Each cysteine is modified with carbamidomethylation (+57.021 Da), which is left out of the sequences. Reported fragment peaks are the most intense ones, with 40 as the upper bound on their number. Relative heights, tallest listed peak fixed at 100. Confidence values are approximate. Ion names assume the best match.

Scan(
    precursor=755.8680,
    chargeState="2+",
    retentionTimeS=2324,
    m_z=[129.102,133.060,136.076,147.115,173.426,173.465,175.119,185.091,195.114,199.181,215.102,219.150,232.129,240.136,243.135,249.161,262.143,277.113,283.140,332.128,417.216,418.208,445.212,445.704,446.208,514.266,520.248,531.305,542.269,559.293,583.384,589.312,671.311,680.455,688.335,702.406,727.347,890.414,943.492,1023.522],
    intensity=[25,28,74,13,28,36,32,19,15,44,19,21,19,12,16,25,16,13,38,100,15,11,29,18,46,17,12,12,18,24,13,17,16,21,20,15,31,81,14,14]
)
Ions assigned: b3+ = 332.128 | b8+ = 890.414 | immonium Y = 136.076 | int PAN = 283.140 | b7+ = 727.347 | b4+ = 445.212 | y1+ = 133.060 | int PANYIE = 688.335 | y2-NH3+ = 215.102 | y2+ = 232.129 | b2+ = 185.091 | b5+ = 542.269 | a5+ = 514.266 | int IE = 243.135 | a4+ = 417.216
Best hit: [+26.0157]-TGM[+15.9949]LPANYIEFVN - probable
Calculated monoisotopic mass: 1509.7174 Da | Error: +2.7 ppm | Explained intensity: 51% | Bond coverage: 8 of 12 | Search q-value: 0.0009 | From protein: LIM zinc-binding domain-containing Nebulette (Nebl, Q9DC07) | Stretches of unproven order: T1-G2, A6-N7, I9-F11

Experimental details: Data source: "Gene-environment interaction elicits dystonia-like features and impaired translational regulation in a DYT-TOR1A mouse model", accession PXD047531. In terms of species, the sample is from Mus musculus. The sample: material: cerebral cortex; treatment: naive (no nerve injury); fraction: 5. Digestion enzyme: trypsin. Which instrument and fragmentation? Orbitrap Fusion and HCD.